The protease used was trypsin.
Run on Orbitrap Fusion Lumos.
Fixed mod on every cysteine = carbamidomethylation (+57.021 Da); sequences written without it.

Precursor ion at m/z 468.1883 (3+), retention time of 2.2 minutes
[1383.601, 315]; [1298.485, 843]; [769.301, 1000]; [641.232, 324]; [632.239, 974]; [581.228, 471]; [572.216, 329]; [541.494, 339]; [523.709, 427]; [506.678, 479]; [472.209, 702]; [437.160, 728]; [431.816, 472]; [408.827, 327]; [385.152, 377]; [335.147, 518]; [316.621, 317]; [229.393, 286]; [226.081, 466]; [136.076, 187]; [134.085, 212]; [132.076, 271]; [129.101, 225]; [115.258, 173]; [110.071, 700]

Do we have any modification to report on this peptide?
Negative.

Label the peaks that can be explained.
imm. H 110.071, imm. Y 136.076, b2-NH3 226.081, y4 2+ 316.621, y2 335.147, y5 2+ 385.152, y3 472.209, y7 2+ 523.709, y8-NH3 2+ 572.216, y4 632.239, y5 769.301

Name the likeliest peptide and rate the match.
NQNNYHCHCR
Match confidence: 0.99
Other contenders: n/a

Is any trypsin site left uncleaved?
None present.

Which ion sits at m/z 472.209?
It is y3 at m/z 472.209: the last 3 residues (HCR), charge 1+.

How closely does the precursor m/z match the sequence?
Error in ppm: +1.1 (calculated m/z 468.1878).